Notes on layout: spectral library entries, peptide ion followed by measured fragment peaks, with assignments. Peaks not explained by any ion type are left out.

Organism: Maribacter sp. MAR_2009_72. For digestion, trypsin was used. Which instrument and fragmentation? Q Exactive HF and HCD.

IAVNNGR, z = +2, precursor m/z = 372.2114
72.0812(19) (V immonium)
86.0967(100) (L/I immonium)
112.0871(5) (R-NH3 immonium)
157.1335(33) (a2)
158.0926(4) (y1-NH3)
175.1187(13) (y1)
185.1286(27) (b2)
346.1826(4) (y3)
460.2247(22) (y4)
559.2925(32) (y5)
630.3287(23) (y6)
Match probability: 99%

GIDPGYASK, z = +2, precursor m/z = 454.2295
70.0654(2) (P immonium)
84.0811(3) (K-NH3 immonium)
86.0968(14) (L/I immonium)
129.1019(5) (y1-H2O)
143.1177(100) (a2)
147.1130(4) (y1)
171.1126(31) (b2)
234.1436(5) (y2)
270.1086(2) (internal DPG)
286.1391(6) (b3)
305.1810(7) (y3)
311.6624(12) (y6^2+)
318.1438(4) (internal PGY)
389.1840(4) (internal PGYA)
476.2111(3) (internal PGYAS)
525.2672(6) (y5)
604.3045(3) (y6-H2O)
622.3166(29) (y6)
737.3429(3) (y7)
Match probability: 99%

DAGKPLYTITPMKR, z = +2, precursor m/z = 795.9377
129.1126(6) (R immonium)
158.0911(5) (y1-NH3)
175.1182(33) (y1)
354.1774(5) (b4-H2O)
372.1902(5) (b4)
531.3078(5) (y4)
610.3491(14) (y10^2+)
738.4235(5) (y13^2+)
846.4832(13) (y7)
1009.5498(11) (y8)
1122.6191(5) (y9)
1219.6864(100) (y10)
Match probability: 99%

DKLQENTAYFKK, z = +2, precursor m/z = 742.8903
129.1021(100) (y1-H2O)
130.0865(11) (y1-NH3)
136.0758(9) (Y immonium)
147.1127(19) (y1)
226.1177(33) (b2-H2O)
244.1293(25) (b2)
275.2085(17) (y2)
276.1707(23) (internal FK)
339.2026(22) (b3-H2O)
357.2129(22) (b3)
422.2748(14) (y3)
585.3498(13) (y4)
621.3253(13) (y10^2+)
685.3710(14) (y11^2+)
733.8740(15) (precursor-H2O^2+)
734.3792(30) (precursor-NH3^2+)
871.4620(14) (y7)
900.4360(10) (b8)
1000.4997(37) (y8)
1063.4940(9) (b9)
1111.5369(23) (y9-NH3)
1128.5605(40) (y9)
1241.6495(45) (y10)
Match probability: 99%

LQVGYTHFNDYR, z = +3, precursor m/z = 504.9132
110.0713(17) (H immonium)
120.0808(14) (F immonium)
136.0754(34) (Y immonium)
175.1182(18) (y1)
225.1226(15) (b2-NH3)
242.1493(34) (b2)
338.1815(100) (y2)
426.1914(17) (y6^2+)
476.7180(8) (y7^2+)
567.2499(11) (y4)
586.7566(16) (y9^2+)
636.2948(13) (y10^2+)
691.8093(10) (y11-NH3^2+)
714.3152(27) (y5)
851.3817(19) (y6)
934.4047(9) (y7-H2O)
952.4217(10) (y7)
Match probability: 99%

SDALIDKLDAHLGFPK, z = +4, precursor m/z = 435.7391
120.0810(100) (F immonium)
129.1024(48) (y1-H2O)
130.0864(18) (y1-NH3)
147.1128(38) (y1)
175.0717(11) (a2)
203.0666(13) (b2)
244.1654(24) (y2)
385.2211(7) (y7^2+)
448.2566(6) (y4)
561.3356(9) (y5)
563.3271(6) (y10^2+)
620.8373(9) (y11^2+)
677.3779(9) (y12^2+)
769.4448(6) (y7)
884.4606(7) (y8)
997.5367(12) (y9)
Match probability: 99%